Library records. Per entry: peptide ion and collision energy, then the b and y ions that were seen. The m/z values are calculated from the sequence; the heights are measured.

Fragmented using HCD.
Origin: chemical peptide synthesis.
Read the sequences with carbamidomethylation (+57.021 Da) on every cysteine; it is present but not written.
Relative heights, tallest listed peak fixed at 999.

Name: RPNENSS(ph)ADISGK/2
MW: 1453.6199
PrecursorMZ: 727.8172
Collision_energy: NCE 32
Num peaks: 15
147.113 220 y1
204.134 579 y2
254.161 410 b2
291.166 999 y3
404.250 569 y4
497.247 80 b4
519.277 90 y5
526.196 50 b9++
590.314 170 y6
611.290 110 b5
698.322 60 b6
1051.384 320 b9
1164.468 160 b10
1201.473 70 y11
1308.522 30 b12

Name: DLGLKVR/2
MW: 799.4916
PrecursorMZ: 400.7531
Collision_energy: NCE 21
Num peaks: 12
175.119 70 y1
229.118 270 b2
258.187 20 y4++
274.187 80 y2
286.140 210 b3
286.698 729 y5++
343.240 999 y6++
399.224 40 b4
402.282 280 y3
515.366 100 y4
572.388 869 y5
626.387 20 b6

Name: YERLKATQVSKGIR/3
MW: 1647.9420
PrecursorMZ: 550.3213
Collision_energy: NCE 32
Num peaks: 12
175.119 272 y1
345.224 272 y3
431.743 91 b7++
444.767 91 y8++
473.319 182 y4
495.772 182 b8++
545.306 454 b9++
560.352 999 y5
659.420 636 y6
690.393 91 b5
761.430 182 b6
787.478 182 y7

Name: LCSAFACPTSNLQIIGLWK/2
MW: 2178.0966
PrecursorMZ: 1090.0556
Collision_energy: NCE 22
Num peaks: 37
147.113 30 y1
274.122 70 b2
333.192 200 y2
361.154 40 b3
432.191 110 b4
446.276 40 y3
503.298 390 y4
579.260 160 b5
616.382 210 y5
650.297 280 b6
729.466 100 y6
765.411 60 y13++
800.929 10 y14++
810.327 420 b7
857.524 90 y7
874.464 80 y15++
909.982 50 y16++
953.498 110 y17++
970.608 50 y8
1008.428 40 b9
1033.514 30 y18++
1084.651 60 y9
1095.460 30 b10
1171.683 70 y10
1209.503 30 b11
1272.731 30 y11
1322.587 40 b12
1369.784 999 y12
1450.645 40 b13
1529.814 450 y13
1563.729 70 b14
1600.852 260 y14
1676.813 100 b15
1747.920 100 y15
1818.957 20 y16
1846.919 60 b17
1905.989 20 y17

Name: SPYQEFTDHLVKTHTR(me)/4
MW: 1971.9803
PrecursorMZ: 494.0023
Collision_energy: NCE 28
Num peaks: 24
185.092 360 b2
189.135 210 y1
214.124 60 y3++
290.182 70 y2
328.696 100 y5++
335.870 230 y8+++
374.212 60 y9+++
378.230 80 y6++
427.241 80 y3
434.772 220 y7++
456.918 200 y11+++
499.932 220 y12+++
503.301 490 y8++
528.289 350 y4
542.618 80 y13+++
560.815 220 y9++
596.972 559 y14+++
611.339 420 y10++
629.323 220 y15+++
656.384 280 y5
684.873 440 y11++
749.394 999 y12++
755.452 200 y6
813.423 190 y13++

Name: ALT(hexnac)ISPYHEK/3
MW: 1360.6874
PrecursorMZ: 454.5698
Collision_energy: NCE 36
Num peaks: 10
147.113 60 y1
185.128 769 b2
276.155 130 y2
337.169 120 y5++
380.685 100 y6++
413.214 819 y3
576.278 210 y4
673.330 789 y5
760.362 999 y6
873.446 230 y7

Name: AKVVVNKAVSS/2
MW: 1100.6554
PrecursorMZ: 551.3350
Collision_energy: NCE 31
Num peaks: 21
106.050 40 y1
193.082 390 y2
200.139 999 b2
292.150 30 y3
299.208 549 b3
398.276 270 b4
405.763 120 b8++
455.298 200 b9++
491.282 110 y5
497.345 140 b5
498.814 90 b10++
515.816 190 y10++
605.325 280 y6
611.388 410 b6
704.394 410 y7
739.482 60 b7
803.462 599 y8
810.520 130 b8
902.531 569 y9
909.588 250 b9
996.620 10 b10

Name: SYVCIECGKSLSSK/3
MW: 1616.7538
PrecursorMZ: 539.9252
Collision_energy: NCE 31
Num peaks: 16
147.113 100 y1
234.145 60 y2
251.103 539 b2
321.177 70 y3
350.171 50 b3
433.724 70 y8++
498.245 90 y9++
521.293 90 y5
554.787 310 y10++
634.802 999 y11++
684.336 869 y12++
706.409 90 y7
765.868 20 y13++
866.440 150 y8
995.483 210 y9
1108.567 110 y10

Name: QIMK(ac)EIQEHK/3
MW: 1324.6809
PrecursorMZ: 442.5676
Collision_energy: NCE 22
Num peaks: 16
147.113 50 y1
242.150 40 b2
271.140 40 y4++
284.172 50 y2
327.682 130 y5++
373.190 40 b3
392.203 130 y6++
413.214 60 y3
477.256 490 y7++
541.273 200 y4
542.776 999 y8++
590.295 50 b9++
599.318 80 y9++
672.339 30 b5
783.400 70 y6
953.505 10 y7

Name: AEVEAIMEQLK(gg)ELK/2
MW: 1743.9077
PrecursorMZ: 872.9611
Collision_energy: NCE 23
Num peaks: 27
147.113 190 y1
201.087 140 b2
260.197 140 y2
300.155 200 b3
389.239 320 y3
429.198 180 b4
500.235 470 b5
613.319 500 b6
631.377 290 y4
658.866 60 y10++
723.387 190 y11++
743.366 60 b12++
744.360 150 b7
744.461 140 y5
772.921 380 y12++
799.908 20 b13++
837.443 30 y13++
1001.563 460 y7
1114.545 210 b10
1132.603 999 y8
1245.687 380 y9
1316.724 270 y10
1356.683 170 b11
1445.767 110 y11
1485.725 80 b12
1544.835 20 y12
1598.809 130 b13

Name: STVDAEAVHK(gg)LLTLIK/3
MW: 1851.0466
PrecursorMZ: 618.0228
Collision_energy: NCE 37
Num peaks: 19
147.113 729 y1
187.144 120 y3++
189.087 969 b2
260.197 639 y2
373.281 220 y3
474.329 340 y4
540.350 440 y8++
587.413 200 y5
589.885 120 y9++
625.403 210 y10++
689.924 180 y11++
700.497 220 y6
725.443 420 y12++
782.956 999 y13++
832.491 450 y14++
942.635 400 y7
1079.693 659 y8
1178.762 170 y9
1249.799 120 y10

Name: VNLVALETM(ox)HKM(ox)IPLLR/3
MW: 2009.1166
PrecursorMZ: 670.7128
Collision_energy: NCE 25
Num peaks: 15
214.119 330 b2
327.203 340 b3
426.271 90 b4
497.308 40 b5
498.340 30 y4
585.828 20 y9++
610.392 10 b6
636.352 80 y10++
700.873 140 y11++
756.899 20 b13++
757.415 280 y12++
792.934 999 y13++
842.468 609 y14++
899.010 380 y15++
956.031 70 y16++